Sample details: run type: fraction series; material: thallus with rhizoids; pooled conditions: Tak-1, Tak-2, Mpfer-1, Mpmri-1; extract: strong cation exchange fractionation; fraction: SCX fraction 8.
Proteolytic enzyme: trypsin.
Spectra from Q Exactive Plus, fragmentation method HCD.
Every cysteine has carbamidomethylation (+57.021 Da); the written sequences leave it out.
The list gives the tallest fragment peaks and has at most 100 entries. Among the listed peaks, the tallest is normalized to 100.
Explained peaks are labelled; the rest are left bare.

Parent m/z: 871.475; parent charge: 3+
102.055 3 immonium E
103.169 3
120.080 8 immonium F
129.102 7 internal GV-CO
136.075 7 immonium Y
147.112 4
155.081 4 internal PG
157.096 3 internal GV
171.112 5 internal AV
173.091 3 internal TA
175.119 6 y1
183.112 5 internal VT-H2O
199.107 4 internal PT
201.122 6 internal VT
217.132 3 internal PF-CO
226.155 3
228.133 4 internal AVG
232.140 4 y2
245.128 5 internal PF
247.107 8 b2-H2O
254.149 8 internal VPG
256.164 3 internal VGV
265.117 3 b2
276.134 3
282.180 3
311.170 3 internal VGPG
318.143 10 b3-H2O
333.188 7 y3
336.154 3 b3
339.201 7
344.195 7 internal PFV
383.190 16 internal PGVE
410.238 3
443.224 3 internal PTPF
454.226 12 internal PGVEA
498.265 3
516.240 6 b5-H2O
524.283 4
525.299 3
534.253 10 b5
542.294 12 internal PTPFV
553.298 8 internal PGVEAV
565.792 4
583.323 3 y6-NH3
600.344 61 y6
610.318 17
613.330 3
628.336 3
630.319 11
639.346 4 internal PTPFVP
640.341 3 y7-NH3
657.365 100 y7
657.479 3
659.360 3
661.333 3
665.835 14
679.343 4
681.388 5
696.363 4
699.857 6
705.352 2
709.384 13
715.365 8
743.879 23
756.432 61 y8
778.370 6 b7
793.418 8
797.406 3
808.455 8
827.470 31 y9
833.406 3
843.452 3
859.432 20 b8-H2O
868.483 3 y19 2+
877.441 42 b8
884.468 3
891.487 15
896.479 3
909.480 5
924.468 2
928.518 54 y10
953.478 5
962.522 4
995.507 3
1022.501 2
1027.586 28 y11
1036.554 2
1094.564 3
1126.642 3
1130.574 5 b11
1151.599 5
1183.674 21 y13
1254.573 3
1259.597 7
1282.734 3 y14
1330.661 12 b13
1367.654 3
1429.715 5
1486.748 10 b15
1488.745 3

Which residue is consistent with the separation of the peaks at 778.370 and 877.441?
Subtraction gives 99.071, which matches the residue mass of valine (V) (99.068).

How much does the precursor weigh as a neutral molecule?
Taking the proton mass 1.00728 off the m/z and then multiplying by 3 gives 2611.403 Da.

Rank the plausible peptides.
YTAPTPFVPGVEAVGVVTAVGPGLTGR
ID confidence: 0.99

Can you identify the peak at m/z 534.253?
At m/z 534.253 the ion is b5, which denotes the first 5 residues (YTAPT), charge 1+.